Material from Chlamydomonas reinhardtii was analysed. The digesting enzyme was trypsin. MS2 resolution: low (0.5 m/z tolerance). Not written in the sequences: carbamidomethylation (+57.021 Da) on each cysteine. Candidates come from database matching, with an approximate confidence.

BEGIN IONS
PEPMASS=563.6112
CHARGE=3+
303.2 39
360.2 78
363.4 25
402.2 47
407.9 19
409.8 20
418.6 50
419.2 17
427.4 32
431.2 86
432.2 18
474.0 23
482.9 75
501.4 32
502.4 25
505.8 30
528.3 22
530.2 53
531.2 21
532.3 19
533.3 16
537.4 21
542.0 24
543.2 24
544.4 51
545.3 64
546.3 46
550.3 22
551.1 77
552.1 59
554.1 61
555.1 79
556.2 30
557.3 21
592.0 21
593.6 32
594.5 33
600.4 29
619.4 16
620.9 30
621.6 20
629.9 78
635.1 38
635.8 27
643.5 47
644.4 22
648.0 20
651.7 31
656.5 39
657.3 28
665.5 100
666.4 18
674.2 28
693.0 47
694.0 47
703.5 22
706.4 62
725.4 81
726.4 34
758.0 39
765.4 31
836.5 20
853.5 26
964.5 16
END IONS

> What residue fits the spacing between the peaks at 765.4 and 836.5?
The peaks are 71.1 apart, matching alanine (A) with residue mass 71.0.

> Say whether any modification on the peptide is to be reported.
Modifications to report: none.

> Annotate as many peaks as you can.
303.2 (y2), 360.2 (y3), 431.2 (y4), 725.4 (y6), 363.4 (y6²⁺), 853.5 (y7), 555.1 (y10²⁺), 765.4 (b8), 836.5 (b9), 418.6 (b9²⁺), 964.5 (b10), 482.9 (b10²⁺), 629.9 (b12²⁺), 665.5 (b13²⁺), 758.0 (b15²⁺), 409.8 (b9-H2O²⁺), 620.9 (b12-H2O²⁺), 432.2 (y4 isotope), 726.4 (y6 isotope)

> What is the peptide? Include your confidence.
EHLGGSLAAQYMAGQR, firm

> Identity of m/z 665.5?
At m/z 665.5: b13²⁺, corresponding to the first 13 residues (EHLGGSLAAQYMA), charge 2+.

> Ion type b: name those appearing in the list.
b8, b9, b10, b12, b13 and b15.

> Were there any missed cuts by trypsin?
Zero missed sites.